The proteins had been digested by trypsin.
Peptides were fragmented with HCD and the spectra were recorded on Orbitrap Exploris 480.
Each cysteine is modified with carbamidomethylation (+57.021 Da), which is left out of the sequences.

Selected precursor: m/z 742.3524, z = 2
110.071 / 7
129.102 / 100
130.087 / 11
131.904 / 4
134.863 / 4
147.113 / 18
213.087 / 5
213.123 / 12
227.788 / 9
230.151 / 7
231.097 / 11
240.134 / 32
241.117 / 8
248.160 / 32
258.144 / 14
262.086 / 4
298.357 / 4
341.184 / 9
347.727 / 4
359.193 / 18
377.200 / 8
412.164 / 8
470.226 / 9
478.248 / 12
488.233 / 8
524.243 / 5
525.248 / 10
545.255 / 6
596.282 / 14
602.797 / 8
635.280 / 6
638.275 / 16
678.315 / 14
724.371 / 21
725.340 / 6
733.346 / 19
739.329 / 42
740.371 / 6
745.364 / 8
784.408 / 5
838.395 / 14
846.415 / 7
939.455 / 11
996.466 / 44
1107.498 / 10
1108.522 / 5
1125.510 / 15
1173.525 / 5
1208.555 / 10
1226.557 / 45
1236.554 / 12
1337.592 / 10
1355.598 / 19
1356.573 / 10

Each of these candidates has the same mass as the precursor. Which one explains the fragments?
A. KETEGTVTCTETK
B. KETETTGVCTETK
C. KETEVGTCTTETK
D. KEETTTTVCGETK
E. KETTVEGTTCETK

Select A (KETEGTVTCTETK).

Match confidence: 0.99
Fragment assignments:
147.113,y1
248.160,y2
377.200,y3
478.248,y4
638.275,y5
739.329,y6
838.395,y7
939.455,y8
470.226,y8²⁺
996.466,y9
1125.510,y10
1226.557,y11
1355.598,y12
258.144,b2
359.193,b3
488.233,b4
545.255,b5
745.364,b7
846.415,b8
1107.498,b10
1236.554,b11
1337.592,b12
129.102,y1-H2O
130.087,y1-NH3
1208.555,y11-H2O
240.134,b2-H2O
241.117,b2-NH3
341.184,b3-H2O
230.151,a2
733.346,precursor-H2O²⁺
213.087,ET-H2O internal
231.097,ET internal
262.086,TC internal